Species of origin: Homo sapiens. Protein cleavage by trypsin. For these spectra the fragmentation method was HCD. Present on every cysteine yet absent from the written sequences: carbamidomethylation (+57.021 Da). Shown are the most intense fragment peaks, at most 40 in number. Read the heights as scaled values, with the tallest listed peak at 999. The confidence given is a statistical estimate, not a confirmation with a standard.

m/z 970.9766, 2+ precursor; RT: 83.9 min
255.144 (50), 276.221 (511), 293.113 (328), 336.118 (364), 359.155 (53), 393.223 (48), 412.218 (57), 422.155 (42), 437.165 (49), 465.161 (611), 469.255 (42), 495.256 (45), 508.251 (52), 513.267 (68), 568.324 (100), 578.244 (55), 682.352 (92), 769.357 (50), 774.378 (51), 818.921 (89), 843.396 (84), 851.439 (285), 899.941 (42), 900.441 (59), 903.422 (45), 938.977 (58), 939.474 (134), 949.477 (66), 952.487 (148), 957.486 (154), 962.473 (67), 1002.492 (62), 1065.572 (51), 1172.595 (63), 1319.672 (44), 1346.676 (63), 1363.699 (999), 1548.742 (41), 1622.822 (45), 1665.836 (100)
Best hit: (+43.01)-EYEIPSNLTPADVFFR
Conf.: 99%
Modified residues: carbamylation on the N-terminus; Bonds covered: 8 of 15
Assigned peaks:
  469.26 y3
  568.32 y4
  851.44 y7
  952.49 y8
  1065.57 y9
  1363.70 y12
  682.35 y12²⁺
  336.12 b2
  465.16 b3
  578.24 b4
  1346.68 y12-NH3
  437.17 a3
  293.11 int. YE
  412.22 int. IPSN
  513.27 int. PSNLT